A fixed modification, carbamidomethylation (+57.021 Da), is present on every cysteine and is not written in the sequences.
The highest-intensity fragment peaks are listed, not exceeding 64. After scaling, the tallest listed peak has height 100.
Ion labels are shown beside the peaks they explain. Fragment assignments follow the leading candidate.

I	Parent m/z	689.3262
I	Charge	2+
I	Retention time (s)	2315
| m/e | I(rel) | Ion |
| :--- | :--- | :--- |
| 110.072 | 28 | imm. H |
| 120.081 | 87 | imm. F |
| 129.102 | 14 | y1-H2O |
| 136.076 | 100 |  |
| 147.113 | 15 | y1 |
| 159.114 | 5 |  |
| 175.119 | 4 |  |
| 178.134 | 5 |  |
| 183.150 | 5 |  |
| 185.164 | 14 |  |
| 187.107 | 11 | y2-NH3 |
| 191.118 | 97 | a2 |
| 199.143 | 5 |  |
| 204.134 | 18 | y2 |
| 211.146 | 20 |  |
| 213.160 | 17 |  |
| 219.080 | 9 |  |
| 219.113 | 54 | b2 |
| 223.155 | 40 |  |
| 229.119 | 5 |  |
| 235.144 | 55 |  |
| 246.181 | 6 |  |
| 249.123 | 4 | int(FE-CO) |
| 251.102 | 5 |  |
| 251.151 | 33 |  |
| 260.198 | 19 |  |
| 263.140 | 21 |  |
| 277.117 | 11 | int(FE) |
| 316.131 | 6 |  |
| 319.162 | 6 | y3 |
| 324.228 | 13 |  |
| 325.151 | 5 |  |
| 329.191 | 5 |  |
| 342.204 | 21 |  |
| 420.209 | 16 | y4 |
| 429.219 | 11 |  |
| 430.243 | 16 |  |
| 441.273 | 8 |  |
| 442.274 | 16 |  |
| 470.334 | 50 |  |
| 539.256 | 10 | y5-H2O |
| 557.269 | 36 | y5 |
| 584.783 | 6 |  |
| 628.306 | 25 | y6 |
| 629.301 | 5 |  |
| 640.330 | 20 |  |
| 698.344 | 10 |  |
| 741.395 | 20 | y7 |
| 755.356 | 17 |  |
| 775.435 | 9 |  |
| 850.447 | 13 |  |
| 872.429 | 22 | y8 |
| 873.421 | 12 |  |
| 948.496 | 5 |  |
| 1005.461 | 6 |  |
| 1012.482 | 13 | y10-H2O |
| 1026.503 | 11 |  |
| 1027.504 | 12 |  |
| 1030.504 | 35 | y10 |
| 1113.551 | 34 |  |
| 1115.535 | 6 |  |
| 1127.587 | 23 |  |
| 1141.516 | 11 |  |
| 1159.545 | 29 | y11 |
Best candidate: AFEGTMLAHTDGK (confidence 99%)
Modifications: none
Formula: C59H92N16O20S
Monoisotopic mass: 1376.6395 Da
Intensity explained: 43%
Bonds covered: 10 of 12
Neutral mass: 1376.638 Da
Order not fixed by the main ion series: A1-F2, G4-T5

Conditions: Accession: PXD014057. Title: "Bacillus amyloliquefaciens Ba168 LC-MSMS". Species sampled: Bacillus amyloliquefaciens. Sample conditions: strain: Ba168 (CGMCC 6462); material: culture supernatant proteins; medium: inorganic nitrogen medium (glucose, ammonium sulfate); time: 72 h; extract: ammonium sulfate precipitate, tryptic digest. The proteins had been digested by trypsin. Spectra were acquired on Q Exactive.